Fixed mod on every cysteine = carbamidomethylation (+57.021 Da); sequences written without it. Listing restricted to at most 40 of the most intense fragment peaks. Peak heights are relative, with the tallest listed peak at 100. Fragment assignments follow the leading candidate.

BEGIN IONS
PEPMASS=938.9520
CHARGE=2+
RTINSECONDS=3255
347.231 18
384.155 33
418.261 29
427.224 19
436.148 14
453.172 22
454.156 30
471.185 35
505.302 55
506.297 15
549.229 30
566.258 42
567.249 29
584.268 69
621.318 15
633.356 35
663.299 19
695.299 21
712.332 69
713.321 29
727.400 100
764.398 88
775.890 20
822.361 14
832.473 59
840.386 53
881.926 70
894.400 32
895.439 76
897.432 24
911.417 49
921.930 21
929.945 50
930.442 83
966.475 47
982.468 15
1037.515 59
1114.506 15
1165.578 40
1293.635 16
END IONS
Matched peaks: 347.231 [y_3]; 418.261 [y_4]; 505.302 [y_5]; 633.356 [y_6]; 764.398 [y_7]; 895.439 [y_8]; 966.475 [y_9]; 1037.515 [y_10]; 1165.578 [y_11]; 1293.635 [y_12]; 775.890 [y_15++]; 881.926 [y_17++]; 384.155 [b_4]; 471.185 [b_5]; 584.268 [b_6]; 712.332 [b_7]; 840.386 [b_8]; 911.417 [b_9]; 982.468 [b_10]; 453.172 [b_5-H2O]; 454.156 [b_5-NH3]; 566.258 [b_6-H2O]; 567.249 [b_6-NH3]; 695.299 [b_7-NH3]; 822.361 [b_8-H2O]; 894.400 [b_9-NH3]; 929.945 [parent-H2O++]; 930.442 [parent-NH3++]
First choice: NPDGSLQQAAMMQSALSK
Posterior probability: 0.99
Lower-ranked matches: n/a
Error: +4.0 ppm | Share of listed intensity explained: 77% | Bond coverage: 14 of 17 | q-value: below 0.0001

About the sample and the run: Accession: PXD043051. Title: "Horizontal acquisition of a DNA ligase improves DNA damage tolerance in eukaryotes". Species: Adineta vaga. Sample details: material: whole animal soluble protein extract. The protein sample was treated with trypsin for digestion. MS used: timsTOF Pro.